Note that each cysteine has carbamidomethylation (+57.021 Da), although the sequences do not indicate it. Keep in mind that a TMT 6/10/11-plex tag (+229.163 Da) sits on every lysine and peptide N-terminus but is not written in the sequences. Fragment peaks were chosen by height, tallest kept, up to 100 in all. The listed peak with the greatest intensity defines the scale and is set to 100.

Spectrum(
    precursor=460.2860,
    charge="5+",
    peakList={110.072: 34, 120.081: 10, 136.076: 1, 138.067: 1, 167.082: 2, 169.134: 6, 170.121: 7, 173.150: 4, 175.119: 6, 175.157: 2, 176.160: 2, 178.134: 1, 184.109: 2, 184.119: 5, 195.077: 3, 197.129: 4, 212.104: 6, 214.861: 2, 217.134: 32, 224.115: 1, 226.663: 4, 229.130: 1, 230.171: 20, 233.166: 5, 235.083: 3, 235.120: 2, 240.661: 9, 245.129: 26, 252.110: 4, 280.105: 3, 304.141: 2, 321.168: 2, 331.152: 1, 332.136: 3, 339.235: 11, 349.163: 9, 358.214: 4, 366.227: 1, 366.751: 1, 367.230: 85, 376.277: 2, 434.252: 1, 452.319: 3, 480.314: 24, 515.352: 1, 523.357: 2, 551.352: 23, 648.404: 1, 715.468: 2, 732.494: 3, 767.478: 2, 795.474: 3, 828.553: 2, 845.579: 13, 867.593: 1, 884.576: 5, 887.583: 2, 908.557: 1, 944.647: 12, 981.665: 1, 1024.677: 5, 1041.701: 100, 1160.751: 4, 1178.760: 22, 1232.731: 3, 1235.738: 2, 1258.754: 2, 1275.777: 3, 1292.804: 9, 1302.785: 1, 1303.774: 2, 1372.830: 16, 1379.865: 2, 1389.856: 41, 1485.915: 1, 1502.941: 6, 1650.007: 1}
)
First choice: HLAPFLPNHPVISLKR
Confidence: 0.99
Modifications: only the fixed ones
Elemental formula: C103[13C]8H179N27[15N]2O23
Share of listed intensity explained: 89%
Protein match: Glycine dehydrogenase (decarboxylating), mitochondrial (GLDC, P23378)
Observed mass: 2296.394 Da
Marked peaks: 110.072: imm(H), 120.081: imm(F), 169.134: int. PV-CO, 175.119: y(1)+, 184.109: int. PN-CO, 184.119: b(1)++, 197.129: int. PV, 212.104: int. PN, 217.134: int. PF-CO, 224.115: int. NH-CO, 230.171: intact tag, 235.120: int. HP, 240.661: b(2)++, 245.129: int. PF, 252.110: int. NH, 339.235: a(1)+, 349.163: int. PNH, 358.214: int. PFL, 366.751: y(4)++, 367.230: b(1)+, 452.319: a(2)+, 480.314: b(2)+, 515.352: y(2)-NH3+, 523.357: a(3)+, 551.352: b(3)+, 648.404: b(4)+, 715.468: y(4)-NH3+, 732.494: y(4)+, 767.478: a(5)+, 795.474: b(5)+, 828.553: y(5)-NH3+, 845.579: y(5)+, 867.593: int. PVISLK, 908.557: b(6)+, 944.647: y(6)+, 1024.677: y(7)-NH3+, 1041.701: y(7)+, 1160.751: y(8)-H2O+, 1178.760: y(8)+, 1275.777: y(9)-NH3+, 1292.804: y(9)+, 1372.830: y(10)-NH3+, 1389.856: y(10)+, 1485.915: y(11)-NH3+, 1502.941: y(11)+, 1650.007: y(12)+

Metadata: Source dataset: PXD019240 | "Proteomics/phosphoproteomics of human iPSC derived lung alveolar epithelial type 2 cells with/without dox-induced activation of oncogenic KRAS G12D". The sample under study is from Homo sapiens. Conditions of this sample: strain: iPSC line with NKX2-1 GFP and SFTPC tdTomato reporters; material: iPSC-derived alveolar epithelial type 2 cells; genotype: doxycycline-inducible KRAS G12D in AAVS1; extract: whole proteome; tmt mix: doxycycline vs vehicle. The proteins underwent trypsin digestion. Measurements were performed with Q Exactive HF-X as the instrument. Note that fragments of known charge are reported as if singly charged.